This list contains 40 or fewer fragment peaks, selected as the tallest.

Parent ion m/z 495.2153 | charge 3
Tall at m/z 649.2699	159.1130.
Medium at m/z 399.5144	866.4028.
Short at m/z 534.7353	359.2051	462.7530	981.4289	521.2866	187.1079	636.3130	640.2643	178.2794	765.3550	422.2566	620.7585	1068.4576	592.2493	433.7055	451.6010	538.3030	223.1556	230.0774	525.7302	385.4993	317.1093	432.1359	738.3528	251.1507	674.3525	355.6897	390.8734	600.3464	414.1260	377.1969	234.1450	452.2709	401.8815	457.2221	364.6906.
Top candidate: SVGGDSDTEDMRSK, probability 99%
Modified residues: none
Elemental formula: C56H94N18O27S
Calculated monoisotopic mass: 1482.6257 Da
Precursor error: -1.1 ppm
Intensity explained: 72%
Bond coverage: 10 of 13
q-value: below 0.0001
Protein match: Protein TASOR (TASOR, Q9UK61)
Location: 694-707
Observed mass: 1482.624 Da
Residues whose order the peaks leave open: S1-V2, M11-R12, S13-K14
Peaks accounted for:
y2	234.1450
y4	521.2866
y5	636.3130
y6	765.3550
y7	866.4028
y7^2	433.7055
y8	981.4289
y9	1068.4576
y9^2	534.7353
y10^2	592.2493
y11^2	620.7585
y12^2	649.2699
b2	187.1079
y9-H2O^2	525.7302
y12-H2O^2	640.2643
a2	159.1130
GGD internal	230.0774
GGDS internal	317.1093

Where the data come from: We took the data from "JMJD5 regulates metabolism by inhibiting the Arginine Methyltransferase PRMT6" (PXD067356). The study covers Homo sapiens and Mus musculus. The sample: genotype: JMJD5 catalytically dead mutant. Peptides were generated by digestion with trypsin. The instrument was Orbitrap Fusion Lumos, and the fragmentation method was HCD.